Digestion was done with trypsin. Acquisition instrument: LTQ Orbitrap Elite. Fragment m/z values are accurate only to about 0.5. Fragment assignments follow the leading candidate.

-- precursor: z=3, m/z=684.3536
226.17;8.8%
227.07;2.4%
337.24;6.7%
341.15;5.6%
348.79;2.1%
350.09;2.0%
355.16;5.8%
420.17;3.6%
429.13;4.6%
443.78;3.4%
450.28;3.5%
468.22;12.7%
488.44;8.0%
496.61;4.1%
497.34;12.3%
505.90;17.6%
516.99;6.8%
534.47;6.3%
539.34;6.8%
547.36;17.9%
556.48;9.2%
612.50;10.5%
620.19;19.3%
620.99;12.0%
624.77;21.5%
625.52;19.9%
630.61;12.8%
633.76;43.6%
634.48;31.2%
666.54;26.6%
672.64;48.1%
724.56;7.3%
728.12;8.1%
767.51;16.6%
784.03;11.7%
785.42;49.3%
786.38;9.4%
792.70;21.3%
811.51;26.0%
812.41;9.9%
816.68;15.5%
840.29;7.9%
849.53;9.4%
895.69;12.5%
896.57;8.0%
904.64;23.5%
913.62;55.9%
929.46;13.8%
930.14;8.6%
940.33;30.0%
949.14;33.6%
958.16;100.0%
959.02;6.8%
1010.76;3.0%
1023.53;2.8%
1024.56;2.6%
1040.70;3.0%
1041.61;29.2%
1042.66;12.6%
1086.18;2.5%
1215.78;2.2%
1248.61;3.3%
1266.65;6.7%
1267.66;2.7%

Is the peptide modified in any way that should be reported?
Yes - a heavy SILAC label on K1, a heavy SILAC label on K6 and a heavy SILAC label on K18.

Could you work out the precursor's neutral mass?
It is 2050.039 Da, since (m/z − 1.00728) × 3 gives that value.

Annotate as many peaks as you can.
226.17: y(2), 337.24: y(3)-H2O, 355.16: y(3), 420.17: b(4), 450.28: y(4)-H2O, 468.22: y(4), 505.90: b(9)^2+, 534.47: b(5), 547.36: b(10)-H2O^2+, 556.48: b(10)^2+, 620.19: y(16)^3+, 633.76: y(11)^2+, 724.56: y(6), 767.51: b(7)-H2O, 785.42: b(7), 786.38: b(7) iso1, 792.70: b(14)^2+, 811.51: y(7), 812.41: y(7) iso1, 816.68: y(14)^2+, 904.64: b(16)-H2O^2+, 913.62: b(16)^2+, 929.46: y(16)^2+, 940.33: y(8) or b(17)-H2O^2+, 949.14: b(17)^2+, 958.16: y(17)^2+, 1010.76: b(9), 1023.53: y(9)-H2O, 1041.61: y(9), 1042.66: y(9) iso1, 1248.61: y(11)-H2O, 1266.65: y(11), 1267.66: y(11) iso1

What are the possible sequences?
1) K(+8)GPENK(+8)DPQTESQQLEAK(+8) (confidence 0.99)

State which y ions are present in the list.
y2, y3, y4, y6, y7, y9, y11, y14, y16 and y17.

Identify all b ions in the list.
b4, b5, b7, b9, b10, b14, b16 and b17.

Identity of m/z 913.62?
That peak, m/z 913.62, is b(16)^2+: the first 16 residues (KGPENKDPQTESQQLE), charge 2+.

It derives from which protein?
BAG family molecular chaperone regulator 3 (Bag3, Q9JLV1), residues 540 to 557.